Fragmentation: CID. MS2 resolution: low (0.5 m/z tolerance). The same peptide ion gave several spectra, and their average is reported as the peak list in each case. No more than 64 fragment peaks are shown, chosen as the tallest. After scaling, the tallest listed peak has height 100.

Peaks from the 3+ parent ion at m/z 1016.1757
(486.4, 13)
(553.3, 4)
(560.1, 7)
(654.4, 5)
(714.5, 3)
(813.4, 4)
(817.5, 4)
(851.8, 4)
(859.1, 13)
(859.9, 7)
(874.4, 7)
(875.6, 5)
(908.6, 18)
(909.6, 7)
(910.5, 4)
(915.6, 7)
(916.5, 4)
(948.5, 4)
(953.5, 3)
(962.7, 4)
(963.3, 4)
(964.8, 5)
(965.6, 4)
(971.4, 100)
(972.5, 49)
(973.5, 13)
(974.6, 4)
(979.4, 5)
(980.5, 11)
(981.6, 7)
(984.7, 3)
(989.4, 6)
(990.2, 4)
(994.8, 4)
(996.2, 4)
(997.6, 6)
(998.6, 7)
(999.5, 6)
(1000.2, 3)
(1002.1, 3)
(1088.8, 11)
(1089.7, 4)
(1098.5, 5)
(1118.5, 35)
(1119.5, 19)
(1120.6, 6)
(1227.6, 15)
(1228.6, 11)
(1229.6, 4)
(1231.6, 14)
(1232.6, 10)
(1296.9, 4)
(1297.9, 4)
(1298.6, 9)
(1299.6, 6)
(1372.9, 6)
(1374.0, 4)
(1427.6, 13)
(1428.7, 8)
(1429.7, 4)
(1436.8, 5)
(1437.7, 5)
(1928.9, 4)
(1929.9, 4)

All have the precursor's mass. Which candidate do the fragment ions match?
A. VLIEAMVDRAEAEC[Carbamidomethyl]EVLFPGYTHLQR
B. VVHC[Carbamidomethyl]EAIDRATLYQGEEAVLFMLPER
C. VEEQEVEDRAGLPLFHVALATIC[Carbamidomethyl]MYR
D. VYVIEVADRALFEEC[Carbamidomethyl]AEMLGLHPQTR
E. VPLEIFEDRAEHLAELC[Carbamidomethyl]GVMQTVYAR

A
Counting the matched b and y ions gives 24 for A, 3 for B, 5 for C, 6 for D and 7 for E.

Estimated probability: 99%
Labelled peaks: 486.4 (y8++), 553.3 (y4+), 654.4 (y5+), 714.5 (b13++), 817.5 (y6+), 859.1 (b15++), 874.4 (y7+), 875.6 (y7+ isotope), 908.6 (b16++), 953.5 (y8-H2O+), 971.4 (y8+), 972.5 (y8+ isotope), 1088.8 (y18++), 1098.5 (b10+), 1118.5 (y9+), 1119.5 (y9+ isotope), 1227.6 (b11+), 1228.6 (b11+ isotope), 1231.6 (y10+), 1232.6 (y10+ isotope), 1298.6 (b12+), 1299.6 (b12+ isotope), 1427.6 (b13+ or b25-H2O++), 1436.8 (b25++), 1928.9 (b17+), 1929.9 (b17+ isotope)